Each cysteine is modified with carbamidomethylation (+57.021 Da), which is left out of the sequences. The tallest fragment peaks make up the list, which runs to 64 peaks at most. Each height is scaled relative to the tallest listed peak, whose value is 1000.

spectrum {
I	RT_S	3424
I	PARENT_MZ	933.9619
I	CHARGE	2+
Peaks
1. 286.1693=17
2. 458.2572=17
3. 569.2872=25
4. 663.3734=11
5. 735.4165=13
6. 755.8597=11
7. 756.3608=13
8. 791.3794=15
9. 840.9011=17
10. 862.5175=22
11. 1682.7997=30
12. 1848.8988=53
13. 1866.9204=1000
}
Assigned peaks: 663.3734 y5, 862.5175 y7 +KA, 755.8597 y13++, 791.3794 y14++ +A, 1682.7997 y15 +T, 458.2572 b5, 569.2872 b6-H2O, 1866.9204 precursor, 756.3608 y13++ M+1
Match: ALTATEGDMDKAVEFLR (good)
PTMs: none | Calculated mass: 1865.9193 Da | Share of listed intensity explained: 92% | Precursor neutral mass: 1865.909 Da

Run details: The peptides come from proteins digested with trypsin.